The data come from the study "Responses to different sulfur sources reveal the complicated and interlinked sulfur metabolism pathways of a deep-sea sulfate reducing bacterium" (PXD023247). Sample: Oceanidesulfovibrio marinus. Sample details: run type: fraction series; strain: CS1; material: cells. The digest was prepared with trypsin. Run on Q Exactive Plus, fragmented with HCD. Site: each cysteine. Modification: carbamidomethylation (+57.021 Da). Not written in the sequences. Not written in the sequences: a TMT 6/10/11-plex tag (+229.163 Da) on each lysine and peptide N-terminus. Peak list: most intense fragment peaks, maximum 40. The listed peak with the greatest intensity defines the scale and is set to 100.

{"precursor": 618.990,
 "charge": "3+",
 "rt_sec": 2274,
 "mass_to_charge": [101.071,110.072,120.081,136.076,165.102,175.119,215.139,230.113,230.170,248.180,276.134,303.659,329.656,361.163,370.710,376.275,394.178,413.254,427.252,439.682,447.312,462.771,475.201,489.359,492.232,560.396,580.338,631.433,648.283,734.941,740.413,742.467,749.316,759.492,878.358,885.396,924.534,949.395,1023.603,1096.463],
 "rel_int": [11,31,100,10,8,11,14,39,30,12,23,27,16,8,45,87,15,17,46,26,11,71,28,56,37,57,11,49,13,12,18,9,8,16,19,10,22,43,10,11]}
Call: DM[Oxidation]PCEAFQAALK (very high, 99%)
Intensity explained: 52% | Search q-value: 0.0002 | Observed mass: 1853.948 Da
Interpreted peaks:
- y1+, 376.28
- y2+, 489.36
- y3+, 560.40
- y4+, 631.43
- y5+, 759.49
- b2+, 492.23
- b4+, 749.32
- b5+, 878.36
- b6+, 949.40
- b7+, 1096.46
- y5-NH3+, 742.47
- b6-CH4SO+, 885.40
- internal-FQ, 276.13
- Imm-Q, 101.07
- Imm-F, 120.08
- cleaved tag, 230.17